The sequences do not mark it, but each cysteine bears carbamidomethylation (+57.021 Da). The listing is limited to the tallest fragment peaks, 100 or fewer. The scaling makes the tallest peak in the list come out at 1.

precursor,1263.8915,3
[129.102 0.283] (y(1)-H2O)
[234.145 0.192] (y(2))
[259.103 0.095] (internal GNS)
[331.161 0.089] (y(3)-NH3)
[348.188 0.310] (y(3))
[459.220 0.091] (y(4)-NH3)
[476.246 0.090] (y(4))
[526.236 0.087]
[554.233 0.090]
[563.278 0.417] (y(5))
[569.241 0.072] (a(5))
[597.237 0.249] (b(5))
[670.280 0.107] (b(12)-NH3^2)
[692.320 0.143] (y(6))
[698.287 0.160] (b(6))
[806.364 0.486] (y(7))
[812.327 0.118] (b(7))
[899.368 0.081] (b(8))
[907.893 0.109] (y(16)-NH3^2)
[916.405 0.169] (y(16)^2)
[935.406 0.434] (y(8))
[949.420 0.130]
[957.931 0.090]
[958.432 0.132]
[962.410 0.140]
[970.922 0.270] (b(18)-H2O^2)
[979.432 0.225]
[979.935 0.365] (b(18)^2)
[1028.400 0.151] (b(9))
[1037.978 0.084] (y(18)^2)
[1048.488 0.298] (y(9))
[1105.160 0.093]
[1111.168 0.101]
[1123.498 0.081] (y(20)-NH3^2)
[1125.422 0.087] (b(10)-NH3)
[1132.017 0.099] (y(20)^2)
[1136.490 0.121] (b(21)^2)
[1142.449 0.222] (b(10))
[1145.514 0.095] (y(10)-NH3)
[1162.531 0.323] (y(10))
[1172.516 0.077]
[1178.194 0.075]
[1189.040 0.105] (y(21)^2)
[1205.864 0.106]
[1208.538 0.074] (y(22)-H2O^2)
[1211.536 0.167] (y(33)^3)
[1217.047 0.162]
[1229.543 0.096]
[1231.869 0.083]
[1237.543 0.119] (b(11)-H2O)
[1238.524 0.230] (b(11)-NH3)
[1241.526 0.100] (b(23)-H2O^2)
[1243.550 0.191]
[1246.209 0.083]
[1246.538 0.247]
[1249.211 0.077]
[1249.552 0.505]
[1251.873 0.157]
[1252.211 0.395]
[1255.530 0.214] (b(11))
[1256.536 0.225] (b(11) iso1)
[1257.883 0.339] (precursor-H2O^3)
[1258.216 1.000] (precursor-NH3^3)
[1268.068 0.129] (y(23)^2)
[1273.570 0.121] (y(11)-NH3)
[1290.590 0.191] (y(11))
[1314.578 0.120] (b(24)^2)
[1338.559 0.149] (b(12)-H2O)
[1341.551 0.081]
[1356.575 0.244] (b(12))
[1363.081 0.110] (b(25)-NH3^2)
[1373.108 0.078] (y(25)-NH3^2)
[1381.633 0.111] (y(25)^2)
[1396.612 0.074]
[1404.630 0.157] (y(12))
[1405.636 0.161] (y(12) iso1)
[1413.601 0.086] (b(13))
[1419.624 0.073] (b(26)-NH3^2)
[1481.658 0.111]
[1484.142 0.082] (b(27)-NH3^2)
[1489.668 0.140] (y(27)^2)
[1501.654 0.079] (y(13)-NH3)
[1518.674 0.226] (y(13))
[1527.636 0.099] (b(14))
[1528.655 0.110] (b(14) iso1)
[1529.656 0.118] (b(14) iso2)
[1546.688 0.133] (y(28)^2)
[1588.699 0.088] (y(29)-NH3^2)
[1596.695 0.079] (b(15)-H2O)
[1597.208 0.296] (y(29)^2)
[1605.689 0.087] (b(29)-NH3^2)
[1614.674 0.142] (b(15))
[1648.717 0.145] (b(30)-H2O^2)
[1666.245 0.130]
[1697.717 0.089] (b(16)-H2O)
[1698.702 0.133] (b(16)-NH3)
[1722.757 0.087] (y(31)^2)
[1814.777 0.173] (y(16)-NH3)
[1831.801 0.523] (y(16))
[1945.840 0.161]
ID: (ac)-N(deam)TSNHTNSENLTGNSTKN(deam)PSENNQNLENESQNSK
Probability: 45%
Could also be: (ac)-NTSN(deam)HTNSENLTGNSTKN(deam)PSENNQNLENESQNSK, probability 40%
Precursor neutral mass: 3788.653 Da

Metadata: Source organism: Borreliella burgdorferi. The sample: run type: fraction series; strain: B31-5A4; extract: total proteome, high pH reversed-phase fractionation; fraction: fraction 7.